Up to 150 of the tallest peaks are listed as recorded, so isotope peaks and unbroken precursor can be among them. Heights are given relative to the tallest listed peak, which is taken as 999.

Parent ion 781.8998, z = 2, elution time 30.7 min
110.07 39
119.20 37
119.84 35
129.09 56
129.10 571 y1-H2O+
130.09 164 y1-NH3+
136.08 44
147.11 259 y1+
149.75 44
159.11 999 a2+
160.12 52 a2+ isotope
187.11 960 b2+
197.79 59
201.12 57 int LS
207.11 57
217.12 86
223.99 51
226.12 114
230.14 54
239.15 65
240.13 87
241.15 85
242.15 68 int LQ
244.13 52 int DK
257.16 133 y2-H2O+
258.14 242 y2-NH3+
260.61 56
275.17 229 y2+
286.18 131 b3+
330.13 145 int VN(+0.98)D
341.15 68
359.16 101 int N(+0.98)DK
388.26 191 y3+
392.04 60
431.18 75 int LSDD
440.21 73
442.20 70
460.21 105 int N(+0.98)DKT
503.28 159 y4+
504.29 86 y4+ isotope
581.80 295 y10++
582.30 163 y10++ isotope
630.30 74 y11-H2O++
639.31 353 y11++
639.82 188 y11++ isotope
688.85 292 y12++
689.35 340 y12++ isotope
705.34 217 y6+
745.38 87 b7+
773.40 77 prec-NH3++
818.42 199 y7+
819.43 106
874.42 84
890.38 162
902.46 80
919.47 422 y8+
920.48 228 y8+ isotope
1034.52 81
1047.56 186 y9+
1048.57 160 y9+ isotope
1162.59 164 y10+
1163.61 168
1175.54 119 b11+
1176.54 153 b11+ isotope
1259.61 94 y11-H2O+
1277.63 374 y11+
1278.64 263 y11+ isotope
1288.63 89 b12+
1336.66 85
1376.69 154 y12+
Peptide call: SVVN(+0.98)DKTLSDDLQK
Assignment confidence: firm
Mods: deamidation on N4; Calculated mass: 1561.7835 Da; Precursor mass error: +1.0 ppm; Explained intensity: 83%; Cleavages seen: 11 of 13; Measured neutral mass: 1561.785 Da

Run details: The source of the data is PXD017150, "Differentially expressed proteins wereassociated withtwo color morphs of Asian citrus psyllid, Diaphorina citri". The sample was taken from Diaphorina citri. Whole psyllids cryoground, TCA/acetone precipitation, urea/TEAB resuspension, DTT reduction, MMTS alkylation, trypsin digestion, MCX SPE cleanup; LC-MS/MS on a Q Exactive. Peptides were generated by digestion with trypsin. Instrument: Q Exactive.